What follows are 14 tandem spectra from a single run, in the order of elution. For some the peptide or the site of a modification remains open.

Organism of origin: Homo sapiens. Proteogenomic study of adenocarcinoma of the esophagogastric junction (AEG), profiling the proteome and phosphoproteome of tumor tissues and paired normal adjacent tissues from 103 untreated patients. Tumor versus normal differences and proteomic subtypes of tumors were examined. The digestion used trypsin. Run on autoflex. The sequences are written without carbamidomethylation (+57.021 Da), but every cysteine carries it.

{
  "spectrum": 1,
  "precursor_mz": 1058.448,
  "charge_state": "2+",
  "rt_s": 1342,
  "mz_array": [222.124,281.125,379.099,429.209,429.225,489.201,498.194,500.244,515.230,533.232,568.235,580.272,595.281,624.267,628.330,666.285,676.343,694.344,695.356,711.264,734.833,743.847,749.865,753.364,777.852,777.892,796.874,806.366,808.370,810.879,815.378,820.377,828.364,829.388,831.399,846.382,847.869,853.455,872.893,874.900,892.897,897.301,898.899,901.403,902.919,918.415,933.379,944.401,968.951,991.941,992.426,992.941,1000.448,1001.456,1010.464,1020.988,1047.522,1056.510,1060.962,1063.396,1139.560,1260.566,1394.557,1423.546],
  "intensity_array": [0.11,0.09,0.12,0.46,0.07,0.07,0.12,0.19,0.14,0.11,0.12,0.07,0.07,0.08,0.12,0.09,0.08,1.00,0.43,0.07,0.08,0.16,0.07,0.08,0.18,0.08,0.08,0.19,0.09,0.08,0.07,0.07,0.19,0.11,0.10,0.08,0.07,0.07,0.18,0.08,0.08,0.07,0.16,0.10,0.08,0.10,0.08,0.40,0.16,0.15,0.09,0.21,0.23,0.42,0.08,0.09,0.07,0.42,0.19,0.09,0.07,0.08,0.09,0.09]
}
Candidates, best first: {"YAQTS[Phospho]PQGM[Oxidation]PQHPPAPQGQ": 0.40}
Explained peaks: 694.344: y7, 429.209: y4, 1056.510: y10, 828.364: y16-H3PO4(2+), 500.244: y5, 777.852: y15-H3PO4(2+), 533.232: b5-H3PO4, 831.399: y8, 734.833: y14-NH3(2+), 1260.566: y12, 580.272: y6-NH3

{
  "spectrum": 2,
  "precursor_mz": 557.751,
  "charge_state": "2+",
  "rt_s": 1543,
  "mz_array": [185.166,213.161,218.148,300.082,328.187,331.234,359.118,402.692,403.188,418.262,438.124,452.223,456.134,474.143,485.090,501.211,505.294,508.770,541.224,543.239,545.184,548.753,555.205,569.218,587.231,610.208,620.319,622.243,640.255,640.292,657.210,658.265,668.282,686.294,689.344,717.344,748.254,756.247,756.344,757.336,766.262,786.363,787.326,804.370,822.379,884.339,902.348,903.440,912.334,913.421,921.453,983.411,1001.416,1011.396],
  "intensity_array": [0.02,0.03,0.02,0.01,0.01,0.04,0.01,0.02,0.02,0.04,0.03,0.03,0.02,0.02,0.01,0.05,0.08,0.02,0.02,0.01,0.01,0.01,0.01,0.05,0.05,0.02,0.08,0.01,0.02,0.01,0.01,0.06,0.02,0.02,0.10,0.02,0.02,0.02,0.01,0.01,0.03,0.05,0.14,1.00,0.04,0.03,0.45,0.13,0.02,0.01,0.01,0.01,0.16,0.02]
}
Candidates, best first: {"LVDS[Phospho]DSSLAK": 0.99}
Explained peaks: 804.370: y8-H3PO4, 902.348: y8, 1001.416: y9, 787.326: y7, 903.440: y9-H3PO4, 689.344: y7-H3PO4, 505.294: y5, 620.319: y6, 501.211: y9(2+), 331.234: y3, 418.262: y4, 213.161: b2, 884.339: y8-H2O, 766.262: b7-H2O, 452.223: y9-H3PO4(2+), 402.692: y8-H3PO4(2+), 185.166: a2, 218.148: y2, 610.208: b5, 686.294: b7-H3PO4, 508.770: precursor-H3PO4(2+), 983.411: y9-H2O, 328.187: b3, 548.753: precursor-H2O(2+), 485.090: int. DS[Phospho]DS

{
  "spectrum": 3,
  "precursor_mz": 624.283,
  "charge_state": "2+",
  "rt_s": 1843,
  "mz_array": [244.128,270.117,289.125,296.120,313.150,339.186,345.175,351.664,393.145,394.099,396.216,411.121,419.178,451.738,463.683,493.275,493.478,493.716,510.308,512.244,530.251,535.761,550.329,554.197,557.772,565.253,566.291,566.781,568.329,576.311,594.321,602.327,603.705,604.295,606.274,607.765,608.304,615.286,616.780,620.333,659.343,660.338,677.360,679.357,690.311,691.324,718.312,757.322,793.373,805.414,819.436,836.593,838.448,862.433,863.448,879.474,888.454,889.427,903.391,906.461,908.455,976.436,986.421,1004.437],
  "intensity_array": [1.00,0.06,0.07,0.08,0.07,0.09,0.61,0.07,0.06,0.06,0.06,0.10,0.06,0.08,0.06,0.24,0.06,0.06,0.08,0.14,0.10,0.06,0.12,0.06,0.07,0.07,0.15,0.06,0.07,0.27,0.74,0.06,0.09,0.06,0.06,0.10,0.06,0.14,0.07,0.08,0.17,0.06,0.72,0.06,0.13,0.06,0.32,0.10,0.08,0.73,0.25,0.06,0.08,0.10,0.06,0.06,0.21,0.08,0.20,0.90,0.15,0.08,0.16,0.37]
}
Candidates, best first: {"TQT[Phospho]PPLGQTPQ": 0.75, "T[Phospho]QTPPLGQTPQ": 0.25}
These differ only in where the modification sits.
Explained peaks (top candidate): 244.128: y2, 906.461: b9-H3PO4, 594.321: int. PPLGQT, 805.414: b8-H3PO4, 677.360: b7-H3PO4, 345.175: y3, 1004.437: b9, 718.312: b6, 819.436: y8-H2O, 493.275: int. PPLGQ, 903.391: b8, 986.421: b9-H2O, 512.244: y5-H2O, 411.121: b3, 530.251: y5, 757.322: b7-H2O, 976.436: a9, 620.333: b6-H3PO4, 313.150: b3-H3PO4, 394.099: b3-NH3

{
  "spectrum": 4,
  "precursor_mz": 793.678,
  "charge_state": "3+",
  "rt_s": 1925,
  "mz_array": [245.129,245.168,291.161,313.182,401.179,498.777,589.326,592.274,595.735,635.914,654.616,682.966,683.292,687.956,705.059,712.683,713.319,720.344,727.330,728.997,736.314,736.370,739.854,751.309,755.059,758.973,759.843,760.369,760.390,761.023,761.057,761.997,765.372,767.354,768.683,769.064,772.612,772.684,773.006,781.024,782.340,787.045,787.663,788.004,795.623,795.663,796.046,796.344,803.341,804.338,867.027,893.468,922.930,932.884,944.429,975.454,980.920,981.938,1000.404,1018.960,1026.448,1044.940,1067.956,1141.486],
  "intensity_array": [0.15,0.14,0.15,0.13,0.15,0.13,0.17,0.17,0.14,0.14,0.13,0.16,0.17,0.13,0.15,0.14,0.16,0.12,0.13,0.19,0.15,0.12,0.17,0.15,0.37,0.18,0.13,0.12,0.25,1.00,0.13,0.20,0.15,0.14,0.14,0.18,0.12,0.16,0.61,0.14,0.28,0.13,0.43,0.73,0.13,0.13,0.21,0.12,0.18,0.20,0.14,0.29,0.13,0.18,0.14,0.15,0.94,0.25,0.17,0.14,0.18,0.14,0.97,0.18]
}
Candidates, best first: {"PFSSPSMS[Phospho]PSHGM[Oxidation]NIHNLASGK": 0.60, "PFSSPS[Phospho]MSPSHGM[Oxidation]NIHNLASGK": 0.10}
These differ only in where the modification sits.
Explained peaks (top candidate): 761.023: precursor-H3PO4(3+), 1067.956: y20(2+), 980.920: y18(2+), 788.004: precursor-NH3(3+), 787.663: precursor-H2O(3+), 803.341: b8-H3PO4, 1141.486: y21(2+), 1000.404: b18-H2O(2+), 739.854: y14(2+), 589.326: y6, 683.292: y19(3+), 245.129: b2, 401.179: b4-H2O, 291.161: y3, 975.454: y19-H3PO4(2+), 1044.940: b19(2+), 1018.960: y20-H3PO4(2+)

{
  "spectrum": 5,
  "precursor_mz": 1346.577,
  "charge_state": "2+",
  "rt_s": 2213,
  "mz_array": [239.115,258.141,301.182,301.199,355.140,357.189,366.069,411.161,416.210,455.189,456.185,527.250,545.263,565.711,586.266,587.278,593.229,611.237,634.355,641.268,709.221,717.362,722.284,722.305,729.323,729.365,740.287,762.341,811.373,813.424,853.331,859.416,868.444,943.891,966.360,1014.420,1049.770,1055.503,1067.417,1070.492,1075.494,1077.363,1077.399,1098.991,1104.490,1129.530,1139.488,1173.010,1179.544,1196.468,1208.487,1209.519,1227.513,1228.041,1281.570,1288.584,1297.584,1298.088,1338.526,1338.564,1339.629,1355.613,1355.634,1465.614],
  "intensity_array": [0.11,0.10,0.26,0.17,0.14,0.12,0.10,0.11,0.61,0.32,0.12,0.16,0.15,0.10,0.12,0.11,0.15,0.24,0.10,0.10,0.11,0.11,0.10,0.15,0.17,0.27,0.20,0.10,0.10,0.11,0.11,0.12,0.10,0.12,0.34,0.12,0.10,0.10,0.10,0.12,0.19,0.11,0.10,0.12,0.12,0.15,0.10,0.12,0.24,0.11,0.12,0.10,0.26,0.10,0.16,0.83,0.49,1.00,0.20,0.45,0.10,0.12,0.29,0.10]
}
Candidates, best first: {"THTDS[Phospho]SEKELEPEAAEEALEN[Deamidated]GPK": 0.45}
Explained peaks: 1298.088: precursor-H3PO4(2+) M+1, 416.210: y4, 1297.584: precursor-H3PO4(2+), 966.360: b8, 455.189: b4, 1355.634: y13, 729.365: y7, 1227.513: y22(2+), 301.182: y3, 611.237: b6-H3PO4, 740.287: b7-H3PO4, 527.250: y5-H2O, 545.263: y5, 1129.530: y11, 1070.492: y20-H3PO4(2+), 1208.487: b10, 239.115: b2, 709.221: b6, 1196.468: b21(2+), 1077.399: b9-H2O

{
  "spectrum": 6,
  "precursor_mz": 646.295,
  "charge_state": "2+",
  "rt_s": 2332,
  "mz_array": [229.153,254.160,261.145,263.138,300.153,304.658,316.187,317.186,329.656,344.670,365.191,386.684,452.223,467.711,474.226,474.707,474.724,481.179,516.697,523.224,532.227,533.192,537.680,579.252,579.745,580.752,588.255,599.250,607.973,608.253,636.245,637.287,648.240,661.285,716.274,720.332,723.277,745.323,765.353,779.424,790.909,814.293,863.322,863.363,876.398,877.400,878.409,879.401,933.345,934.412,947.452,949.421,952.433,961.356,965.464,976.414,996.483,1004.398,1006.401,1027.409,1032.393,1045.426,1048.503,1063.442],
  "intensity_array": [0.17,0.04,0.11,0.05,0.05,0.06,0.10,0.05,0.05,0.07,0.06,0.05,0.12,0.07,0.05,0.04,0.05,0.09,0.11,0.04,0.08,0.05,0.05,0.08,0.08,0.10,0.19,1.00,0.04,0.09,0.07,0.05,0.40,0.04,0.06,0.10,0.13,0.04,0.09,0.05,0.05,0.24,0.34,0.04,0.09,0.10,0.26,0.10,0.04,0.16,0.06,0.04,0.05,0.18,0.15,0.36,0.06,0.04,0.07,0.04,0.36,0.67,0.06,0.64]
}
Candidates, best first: {"RPES[Phospho]PSEISPI": 0.90, "RPESPS[Phospho]EISPI": 0.05}
These differ only in where the modification sits.
Explained peaks (top candidate): 1045.426: b9-H2O, 1063.442: b9, 976.414: b8, 863.322: b7, 229.153: y2, 965.464: b9-H3PO4, 452.223: b4-H3PO4, 580.752: b10(2+), 316.187: y3, 765.353: b7-H3PO4, 532.227: b9(2+), 716.274: b6-H2O, 365.191: b3-H2O, 637.287: precursor-H2O(2+), 254.160: b2, 523.224: b9-H2O(2+)

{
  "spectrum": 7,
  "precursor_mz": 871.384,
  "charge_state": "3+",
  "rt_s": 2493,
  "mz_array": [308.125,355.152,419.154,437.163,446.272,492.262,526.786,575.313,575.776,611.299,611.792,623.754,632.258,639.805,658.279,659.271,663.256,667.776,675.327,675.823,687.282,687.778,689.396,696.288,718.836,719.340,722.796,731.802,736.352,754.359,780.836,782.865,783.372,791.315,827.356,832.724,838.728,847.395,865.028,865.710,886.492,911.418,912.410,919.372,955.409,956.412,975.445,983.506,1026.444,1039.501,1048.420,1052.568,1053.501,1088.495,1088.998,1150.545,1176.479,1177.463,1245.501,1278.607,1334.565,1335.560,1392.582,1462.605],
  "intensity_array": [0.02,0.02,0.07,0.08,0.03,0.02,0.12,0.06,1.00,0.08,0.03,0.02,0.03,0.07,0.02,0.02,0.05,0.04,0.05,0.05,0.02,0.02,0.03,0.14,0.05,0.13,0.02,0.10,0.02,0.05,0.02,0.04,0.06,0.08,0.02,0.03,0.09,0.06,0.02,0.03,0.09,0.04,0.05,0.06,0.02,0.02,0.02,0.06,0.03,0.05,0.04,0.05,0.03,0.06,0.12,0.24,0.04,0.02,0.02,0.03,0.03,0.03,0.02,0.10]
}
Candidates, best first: {"GYSEPEQQEGASAGAPS[Phospho]PTLELASR": 0.98}
Explained peaks: 575.776: y10(2+), 1150.545: y10, 526.786: y10-H3PO4(2+), 1088.998: y21(2+) M+1, 1462.605: b15, 838.728: precursor-H3PO4(3+), 886.492: y8, 611.299: y11(2+), 437.163: b4, 791.315: b7, 419.154: b4-H2O, 639.805: y12(2+), 1088.495: y21(2+), 575.313: y5, 847.395: y17(2+), 919.372: b8, 783.372: y16(2+) M+1, 718.836: y14(2+), 754.359: y15(2+), 675.823: y13(2+) M+1, 1039.501: y21-H3PO4(2+), 675.327: y13(2+), 1052.568: y10-H3PO4, 663.256: b6, 1048.420: b9, 1176.479: b11, 911.418: y18(2+), 782.865: y16(2+), 865.710: precursor-NH3(3+), 1335.560: b13 M+1, 1278.607: y12, 446.272: y4, 1053.501: y9, 1334.565: b13, 1245.501: b12-H2O, 975.445: y19(2+), 308.125: b3

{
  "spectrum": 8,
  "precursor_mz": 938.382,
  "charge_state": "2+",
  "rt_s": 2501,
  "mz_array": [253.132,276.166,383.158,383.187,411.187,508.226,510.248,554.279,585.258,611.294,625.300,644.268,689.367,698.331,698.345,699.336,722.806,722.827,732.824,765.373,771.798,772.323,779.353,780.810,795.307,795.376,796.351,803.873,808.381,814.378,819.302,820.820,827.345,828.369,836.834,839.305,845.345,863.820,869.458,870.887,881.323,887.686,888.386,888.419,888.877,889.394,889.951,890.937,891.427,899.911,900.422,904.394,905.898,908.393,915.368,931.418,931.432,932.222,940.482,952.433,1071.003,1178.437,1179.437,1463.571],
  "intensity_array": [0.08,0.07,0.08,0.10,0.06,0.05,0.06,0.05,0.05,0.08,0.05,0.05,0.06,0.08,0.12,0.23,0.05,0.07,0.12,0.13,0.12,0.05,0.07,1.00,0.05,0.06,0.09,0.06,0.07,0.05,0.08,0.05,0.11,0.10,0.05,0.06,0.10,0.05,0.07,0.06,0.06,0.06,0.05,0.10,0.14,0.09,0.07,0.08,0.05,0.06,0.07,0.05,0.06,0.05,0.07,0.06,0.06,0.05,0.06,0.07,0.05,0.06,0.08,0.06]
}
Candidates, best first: {"LSDPPTSPSS[Phospho]PSQMMPH": 0.70, "LSDPPTSPS[Phospho]SPSQMMPH": 0.25}
These differ only in where the modification sits.
Explained peaks (top candidate): 780.810: y14(2+), 771.798: y14-H2O(2+), 827.345: y7, 383.187: int. PPTS, 889.394: precursor-H3PO4(2+), 698.331: b7, 1179.437: y10 M+1, 253.132: y2, 611.294: b6, 411.187: int. DPPT, 1178.437: y10, 1463.571: y13, 795.376: b8, 510.248: b5

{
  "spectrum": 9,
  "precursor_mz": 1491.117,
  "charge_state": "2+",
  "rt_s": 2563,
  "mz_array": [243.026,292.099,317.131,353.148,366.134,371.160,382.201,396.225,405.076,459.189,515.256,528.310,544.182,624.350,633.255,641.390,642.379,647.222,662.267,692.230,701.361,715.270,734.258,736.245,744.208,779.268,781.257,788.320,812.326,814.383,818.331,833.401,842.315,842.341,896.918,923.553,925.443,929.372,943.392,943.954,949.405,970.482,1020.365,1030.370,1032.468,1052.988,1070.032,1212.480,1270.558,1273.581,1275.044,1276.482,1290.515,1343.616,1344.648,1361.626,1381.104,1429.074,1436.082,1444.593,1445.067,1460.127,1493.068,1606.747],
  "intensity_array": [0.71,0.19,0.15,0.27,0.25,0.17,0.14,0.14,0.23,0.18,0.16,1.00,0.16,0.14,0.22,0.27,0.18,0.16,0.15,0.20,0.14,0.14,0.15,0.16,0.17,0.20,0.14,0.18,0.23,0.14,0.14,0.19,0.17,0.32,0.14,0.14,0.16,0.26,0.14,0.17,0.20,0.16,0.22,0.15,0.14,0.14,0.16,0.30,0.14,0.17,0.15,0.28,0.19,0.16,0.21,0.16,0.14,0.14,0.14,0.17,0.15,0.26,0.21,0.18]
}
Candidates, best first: {"M[Oxidation]AESPCSPSGQQPPS[Phospho]PPS[Phospho]PDELPANVK selected as M+1": 0.85}
Explained peaks: 528.310: y5, 1212.480: b12-CH4SO, 1276.482: b12, 641.390: y6, 1020.365: b10, 692.230: b6, 779.268: b7, 1606.747: y15-H3PO4, 1343.616: y12, 715.270: b7-CH4SO

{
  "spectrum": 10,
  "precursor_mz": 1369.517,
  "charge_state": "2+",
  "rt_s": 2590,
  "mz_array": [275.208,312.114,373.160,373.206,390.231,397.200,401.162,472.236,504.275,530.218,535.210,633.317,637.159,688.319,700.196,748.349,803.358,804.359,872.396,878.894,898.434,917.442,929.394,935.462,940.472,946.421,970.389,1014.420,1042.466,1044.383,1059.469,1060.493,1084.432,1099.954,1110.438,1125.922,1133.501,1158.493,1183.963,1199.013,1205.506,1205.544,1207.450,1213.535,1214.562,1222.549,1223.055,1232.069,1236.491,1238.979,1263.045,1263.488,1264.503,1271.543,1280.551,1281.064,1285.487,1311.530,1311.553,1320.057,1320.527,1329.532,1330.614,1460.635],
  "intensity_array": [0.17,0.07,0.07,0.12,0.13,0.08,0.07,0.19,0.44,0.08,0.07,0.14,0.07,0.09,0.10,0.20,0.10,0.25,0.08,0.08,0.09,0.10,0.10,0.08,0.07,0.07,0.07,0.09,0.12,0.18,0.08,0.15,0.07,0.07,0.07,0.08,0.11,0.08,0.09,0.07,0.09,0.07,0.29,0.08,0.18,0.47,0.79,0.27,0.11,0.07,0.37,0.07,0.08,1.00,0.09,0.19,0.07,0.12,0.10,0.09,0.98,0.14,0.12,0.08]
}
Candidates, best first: {"VKDEFS[Phospho]DLS[Phospho]EGDVLS[Phospho]EDENDKK": 0.95}
Explained peaks: 1320.527: precursor-H3PO4(2+), 504.275: y4, 748.349: y6, 472.236: b4, 1044.383: y8, 275.208: y2, 633.317: y5, 390.231: y3, 1330.614: y12-H3PO4, 373.206: y3-NH3, 803.358: b7-H3PO4, 688.319: b6-H3PO4, 1014.420: b8, 1125.922: b19-H3PO4(2+), 401.162: int. EGDV, 946.421: y8-H3PO4

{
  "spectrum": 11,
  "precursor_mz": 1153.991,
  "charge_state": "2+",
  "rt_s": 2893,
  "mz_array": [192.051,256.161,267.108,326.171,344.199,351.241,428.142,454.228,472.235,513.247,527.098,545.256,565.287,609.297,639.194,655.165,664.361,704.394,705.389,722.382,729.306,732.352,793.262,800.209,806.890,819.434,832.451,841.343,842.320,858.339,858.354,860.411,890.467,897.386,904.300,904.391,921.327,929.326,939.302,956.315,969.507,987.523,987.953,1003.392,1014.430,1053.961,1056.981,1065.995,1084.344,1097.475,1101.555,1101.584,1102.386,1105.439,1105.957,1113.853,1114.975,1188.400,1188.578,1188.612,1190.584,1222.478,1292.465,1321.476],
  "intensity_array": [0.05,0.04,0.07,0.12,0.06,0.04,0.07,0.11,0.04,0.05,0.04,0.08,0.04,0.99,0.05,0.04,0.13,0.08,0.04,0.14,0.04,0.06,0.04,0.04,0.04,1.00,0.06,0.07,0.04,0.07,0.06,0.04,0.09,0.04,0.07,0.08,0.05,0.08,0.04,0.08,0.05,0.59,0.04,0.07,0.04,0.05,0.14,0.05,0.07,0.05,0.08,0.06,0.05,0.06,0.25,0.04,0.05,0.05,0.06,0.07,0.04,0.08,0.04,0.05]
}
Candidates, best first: {"STLQDS[Phospho]DEYSNPAPLPLDQH": 0.75, "S[Phospho]TLQDSDEYSNPAPLPLDQH": 0.15}
These differ only in where the modification sits.
Explained peaks (top candidate): 819.434: y7, 609.297: y5, 987.523: y9, 722.382: y6, 664.361: int. PLPLDQ, 326.171: int. PLD, 454.228: int. PLDQ, 890.467: y8, 956.315: b8, 1222.478: b11-H3PO4, 1101.555: y10, 545.256: b5, 267.108: y2-NH3, 1188.612: y11, 732.352: y13-NH3(2+), 858.354: b8-H3PO4, 1188.400: b10-H2O, 969.507: y9-H2O, 527.098: int. DS[Phospho]DE, 729.306: b7-H3PO4, 939.302: b8-NH3

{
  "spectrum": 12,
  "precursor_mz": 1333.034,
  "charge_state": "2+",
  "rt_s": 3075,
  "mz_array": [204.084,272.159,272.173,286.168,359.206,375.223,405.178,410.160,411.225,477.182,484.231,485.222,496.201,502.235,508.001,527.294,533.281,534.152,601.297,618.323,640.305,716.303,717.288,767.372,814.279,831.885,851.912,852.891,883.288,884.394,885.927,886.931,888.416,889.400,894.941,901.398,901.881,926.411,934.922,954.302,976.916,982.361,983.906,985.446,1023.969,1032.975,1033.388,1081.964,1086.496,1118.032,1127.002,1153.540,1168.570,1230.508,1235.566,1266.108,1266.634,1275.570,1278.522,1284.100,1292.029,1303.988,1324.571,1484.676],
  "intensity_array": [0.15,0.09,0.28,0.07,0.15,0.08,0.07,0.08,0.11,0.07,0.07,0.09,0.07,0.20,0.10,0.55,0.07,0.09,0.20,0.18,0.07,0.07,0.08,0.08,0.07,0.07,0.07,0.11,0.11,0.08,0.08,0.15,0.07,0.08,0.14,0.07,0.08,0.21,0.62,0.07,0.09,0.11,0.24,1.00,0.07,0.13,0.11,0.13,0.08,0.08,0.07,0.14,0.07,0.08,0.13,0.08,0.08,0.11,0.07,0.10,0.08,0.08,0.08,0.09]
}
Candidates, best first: {"SMVSPVPS[Phospho]PT[Phospho]GTIS[Phospho]VPNSCPASPR": 0.45, "SMVSPVPS[Phospho]PTGT[Phospho]IS[Phospho]VPNSCPASPR": 0.40}
These differ only in where the modification sits.
Explained peaks (top candidate): 985.446: y9, 527.294: y5, 272.173: y2, 983.906: y18-H3PO4(2+), 502.235: b5, 601.297: b6, 359.206: y3, 1153.540: y11-H3PO4, 1081.964: y20-H3PO4(2+), 272.159: int. GTI, 767.372: b8-H3PO4, 1266.634: y12-H3PO4, 405.178: b4, 484.231: b5-H2O, 888.416: y8

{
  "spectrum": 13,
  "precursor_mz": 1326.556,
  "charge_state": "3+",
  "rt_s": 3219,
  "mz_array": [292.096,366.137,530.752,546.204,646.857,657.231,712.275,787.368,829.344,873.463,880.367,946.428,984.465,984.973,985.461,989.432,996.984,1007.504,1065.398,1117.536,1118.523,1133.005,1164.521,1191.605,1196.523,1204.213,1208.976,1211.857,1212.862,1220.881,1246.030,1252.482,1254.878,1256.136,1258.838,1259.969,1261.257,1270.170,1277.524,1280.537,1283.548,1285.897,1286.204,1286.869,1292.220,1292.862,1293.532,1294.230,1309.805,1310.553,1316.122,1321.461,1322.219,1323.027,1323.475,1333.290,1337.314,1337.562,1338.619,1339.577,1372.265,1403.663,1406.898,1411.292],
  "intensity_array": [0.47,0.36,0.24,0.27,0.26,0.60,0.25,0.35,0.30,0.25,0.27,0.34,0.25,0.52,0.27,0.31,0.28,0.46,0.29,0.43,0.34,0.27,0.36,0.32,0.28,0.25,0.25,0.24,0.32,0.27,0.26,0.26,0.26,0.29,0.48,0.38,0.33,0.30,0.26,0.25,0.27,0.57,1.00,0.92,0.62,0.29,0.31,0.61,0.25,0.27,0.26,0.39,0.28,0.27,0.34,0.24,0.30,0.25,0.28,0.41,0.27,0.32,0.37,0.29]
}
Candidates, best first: {"ADCPPGNPAPTSNHGPDATEAEEDFVDPWTVQTS[Phospho]SAK selected as M+2": 0.10, "ADCPPGNPAPTSNHGPDATEAEEDFVDPWTVQT[Phospho]SSAK selected as M+2": 0.10, "ADCPPGNPAPTSNHGPDATEAEEDFVDPWTVQTSS[Phospho]AK selected as M+2": 0.05, "ADCPPGNPAPTSNHGPDATEAEEDFVDPWT[Phospho]VQTSSAK selected as M+2": 0.05}
These differ only in where the modification sits.
Explained peaks (top candidate): 946.428: y17-H3PO4(2+), 880.367: b9, 712.275: b7, 1280.537: y23(2+)

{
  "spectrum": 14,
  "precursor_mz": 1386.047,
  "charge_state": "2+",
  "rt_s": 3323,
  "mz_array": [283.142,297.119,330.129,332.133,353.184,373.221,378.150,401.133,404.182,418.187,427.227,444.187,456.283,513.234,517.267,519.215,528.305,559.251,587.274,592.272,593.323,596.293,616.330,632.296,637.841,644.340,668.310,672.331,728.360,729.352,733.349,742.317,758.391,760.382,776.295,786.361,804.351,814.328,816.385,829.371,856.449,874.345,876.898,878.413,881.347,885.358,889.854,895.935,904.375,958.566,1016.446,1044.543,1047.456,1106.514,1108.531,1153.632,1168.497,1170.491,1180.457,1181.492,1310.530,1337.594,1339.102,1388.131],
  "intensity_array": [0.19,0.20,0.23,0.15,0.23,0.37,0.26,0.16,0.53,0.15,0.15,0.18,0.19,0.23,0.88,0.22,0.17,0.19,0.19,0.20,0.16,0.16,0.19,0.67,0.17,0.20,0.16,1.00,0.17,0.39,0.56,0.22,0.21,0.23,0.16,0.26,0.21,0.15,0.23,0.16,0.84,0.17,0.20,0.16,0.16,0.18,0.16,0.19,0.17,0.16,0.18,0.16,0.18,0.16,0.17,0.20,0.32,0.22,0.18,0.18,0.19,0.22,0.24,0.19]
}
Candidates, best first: {"S[Phospho]SAFSPLGGCTPAECFCQTDIGGDR selected as M+1": 0.60, "SSAFS[Phospho]PLGGCTPAECFCQTDIGGDR selected as M+1": 0.25}
These differ only in where the modification sits.
Explained peaks (top candidate): 672.331: b7-H3PO4, 517.267: y5, 632.296: y6, 733.349: y7, 404.182: y4, 729.352: b8-H3PO4, 1168.497: y10, 786.361: b9-H3PO4, 559.251: b6-H3PO4, 1310.530: y11-H2O, 1047.456: b11-H3PO4